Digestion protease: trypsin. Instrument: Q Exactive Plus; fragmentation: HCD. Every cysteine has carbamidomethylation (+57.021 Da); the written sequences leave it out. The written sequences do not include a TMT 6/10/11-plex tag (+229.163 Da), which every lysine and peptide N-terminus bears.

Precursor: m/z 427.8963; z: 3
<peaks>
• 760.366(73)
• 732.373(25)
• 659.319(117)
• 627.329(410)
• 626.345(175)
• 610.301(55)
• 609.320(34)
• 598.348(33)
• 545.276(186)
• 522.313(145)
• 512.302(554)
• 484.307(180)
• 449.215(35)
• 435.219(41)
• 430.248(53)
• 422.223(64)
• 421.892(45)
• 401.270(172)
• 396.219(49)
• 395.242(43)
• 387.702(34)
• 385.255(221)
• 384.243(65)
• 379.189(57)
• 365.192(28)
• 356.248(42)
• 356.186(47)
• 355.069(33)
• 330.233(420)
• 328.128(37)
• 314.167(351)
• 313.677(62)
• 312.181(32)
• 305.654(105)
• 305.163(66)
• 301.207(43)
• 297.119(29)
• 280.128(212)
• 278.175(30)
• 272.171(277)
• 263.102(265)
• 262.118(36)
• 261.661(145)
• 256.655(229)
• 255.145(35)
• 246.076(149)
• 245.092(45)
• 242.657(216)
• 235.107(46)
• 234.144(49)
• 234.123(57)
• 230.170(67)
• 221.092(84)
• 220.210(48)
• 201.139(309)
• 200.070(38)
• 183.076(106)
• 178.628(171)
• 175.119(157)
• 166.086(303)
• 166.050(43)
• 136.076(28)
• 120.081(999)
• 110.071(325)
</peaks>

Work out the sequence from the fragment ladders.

The 3+ precursor at m/z 427.8963 corresponds to a neutral mass of 1280.667 Da.

y-ion ladder, read starting at the C-terminus, from H2O plus a proton (19.018):
y1 175.119: +156.101 = R
y2 272.171: +97.052 = P
y3 385.255: +113.084 = L/I
y4 522.313: +137.058 = H
Gap between the last y ion and the whole peptide (MH+): 759.36 = unidentified residues

Beginning at a proton (1.007), read the b ions from the N-terminus:
b1 301.207: +300.200 = A with the terminal +229.16
b2 430.248: +129.041 = E
b3 545.276: +115.028 = D
b4 659.319: +114.043 = N
b5 760.366: +101.047 = T

The sequence assigned to this spectrum is AEDNTHIPR, and its computed mass is 1280.668 Da. These steps cannot tell L from I.

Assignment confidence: 99%
Marked peaks:
y1+	175.119
y2+	272.171
y3+	385.255
y4+	522.313
y4++	261.661
y5++	312.181
b1+	301.207
b2+	430.248
b3+	545.276
b4+	659.319
b5+	760.366
b6++	449.215
y2-NH3+	255.145
a5+	732.373
precursor-H2O+++	421.892
precursor-NH3+++	422.223
immonium H	110.071
intact tag	230.170